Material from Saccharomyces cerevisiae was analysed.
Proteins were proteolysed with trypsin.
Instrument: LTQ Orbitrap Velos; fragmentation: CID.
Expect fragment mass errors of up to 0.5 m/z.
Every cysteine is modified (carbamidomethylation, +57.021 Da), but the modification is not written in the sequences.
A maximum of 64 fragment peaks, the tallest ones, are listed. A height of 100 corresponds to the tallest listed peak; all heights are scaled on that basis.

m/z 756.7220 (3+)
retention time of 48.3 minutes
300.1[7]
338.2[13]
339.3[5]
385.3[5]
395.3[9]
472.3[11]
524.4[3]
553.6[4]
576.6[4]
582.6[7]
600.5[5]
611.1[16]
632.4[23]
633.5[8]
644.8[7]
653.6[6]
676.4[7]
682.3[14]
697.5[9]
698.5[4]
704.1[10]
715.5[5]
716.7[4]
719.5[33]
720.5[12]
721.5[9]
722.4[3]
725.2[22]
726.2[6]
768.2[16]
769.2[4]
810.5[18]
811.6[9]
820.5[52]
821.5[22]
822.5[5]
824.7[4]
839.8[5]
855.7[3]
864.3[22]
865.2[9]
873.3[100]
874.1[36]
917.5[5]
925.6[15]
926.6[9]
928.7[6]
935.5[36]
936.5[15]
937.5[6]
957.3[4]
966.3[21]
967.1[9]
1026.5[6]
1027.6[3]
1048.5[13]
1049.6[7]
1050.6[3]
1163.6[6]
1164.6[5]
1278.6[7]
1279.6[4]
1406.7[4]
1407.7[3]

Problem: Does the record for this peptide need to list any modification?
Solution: Yes: cyclisation to pyroglutamate on the N-terminus.

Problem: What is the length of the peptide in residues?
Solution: It has 20 residues.

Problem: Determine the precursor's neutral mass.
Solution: 2267.144 Da. Working: subtract the proton mass 1.00728 from the m/z, then multiply by 3.

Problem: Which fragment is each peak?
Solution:
338.2,b3
385.3,y3
395.3,b4
472.3,y4
524.4,b5
553.6,b10²⁺
611.1,b11²⁺
632.4,y5
633.5,y5+i
682.3,y18³⁺
704.1,y12²⁺
719.5,y6
720.5,y6+i
725.2,b13²⁺
768.2,y13²⁺
820.5,y7
821.5,y7+i
824.7,y14²⁺
873.3,y15²⁺
917.5,y8-H2O
935.5,y8
936.5,y8+i
966.3,y17²⁺
1048.5,y9
1049.6,y9+i
1163.6,y10
1164.6,y10+i
1278.6,y11
1279.6,y11+i
1406.7,y12
1407.7,y12+i

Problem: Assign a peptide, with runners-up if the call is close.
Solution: [Gln->pyro-Glu]-QILGEPIKKDDLDTSCSPIR [99%]

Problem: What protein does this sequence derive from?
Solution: Phospholipid-transporting ATPase accessory subunit CDC50 (CDC50, P25656), residues 161 to 180.

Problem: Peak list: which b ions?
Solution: b3, b4, b5, b10, b11 and b13.

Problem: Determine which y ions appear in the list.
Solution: y3, y4, y5, y6, y7, y8, y9, y10, y11, y12, y13, y14, y15, y17 and y18.

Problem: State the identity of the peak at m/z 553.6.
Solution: You are looking at b10²⁺ at m/z 553.6, which corresponds to the first 10 residues (QILGEPIKKD), charge 2+.